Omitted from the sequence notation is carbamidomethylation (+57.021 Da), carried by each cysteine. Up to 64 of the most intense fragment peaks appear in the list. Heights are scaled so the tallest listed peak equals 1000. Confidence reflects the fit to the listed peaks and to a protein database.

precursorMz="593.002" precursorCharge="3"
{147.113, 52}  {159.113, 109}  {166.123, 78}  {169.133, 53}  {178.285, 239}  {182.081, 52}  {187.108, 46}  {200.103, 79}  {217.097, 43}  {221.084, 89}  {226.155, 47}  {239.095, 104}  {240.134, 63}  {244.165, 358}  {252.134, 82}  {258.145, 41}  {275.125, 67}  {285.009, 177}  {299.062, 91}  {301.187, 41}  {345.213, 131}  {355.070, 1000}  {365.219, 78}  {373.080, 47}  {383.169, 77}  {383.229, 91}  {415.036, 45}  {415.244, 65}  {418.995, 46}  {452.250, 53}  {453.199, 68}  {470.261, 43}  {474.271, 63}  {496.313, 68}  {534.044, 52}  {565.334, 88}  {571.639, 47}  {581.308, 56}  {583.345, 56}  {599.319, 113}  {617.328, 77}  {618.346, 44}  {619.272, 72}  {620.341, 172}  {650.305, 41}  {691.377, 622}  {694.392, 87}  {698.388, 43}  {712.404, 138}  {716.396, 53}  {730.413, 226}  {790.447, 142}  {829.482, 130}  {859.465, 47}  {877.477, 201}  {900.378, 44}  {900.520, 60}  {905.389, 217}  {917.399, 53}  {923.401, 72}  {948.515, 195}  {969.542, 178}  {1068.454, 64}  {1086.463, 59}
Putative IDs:
#1 IPATISFVASVAQFTPK (99%)
Elemental formula: C84H133N19O23; Cleavages seen: 12 of 16; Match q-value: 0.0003; Protein match: Uncharacterized protein YhiI (yhiI, P37626); Stretches of unproven order: I1-T4, Q13-F14
Peak identities:
y1: 147.11
SV-CO internal: 159.11
SV internal: 187.11
AQ internal: 200.10
y2-H2O: 226.16
VAS-H2O internal: 240.13
y2: 244.17
VAS internal: 258.15
y3: 345.21
b4-H2O: 365.22
b4: 383.23
PATIS internal: 470.26
y4-H2O: 474.27
b5: 496.31
b6-H2O: 565.33
b6: 583.35
PATISF internal: 617.33
y5: 620.34
y6: 691.38
b7-H2O: 712.40
b7: 730.41
y7: 790.45
b8: 829.48
y8-H2O: 859.47
y8: 877.48
b9: 900.52
y9: 948.52
b10-H2O: 969.54

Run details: The sample was prepared from Escherichia coli. Recorded for this sample: run type: fraction series; strain: K12; material: affinity pull-down eluate from cell lysate; genotype: SPA-tagged nusG; treatment: anti-FLAG pull-down, bait NusG; extract: sulfo-SDA crosslinked tryptic peptides, peptide size exclusion fraction; fraction: SEC fraction 08. Digestion was done with trypsin. Measurements were performed with Orbitrap Fusion Lumos as the instrument.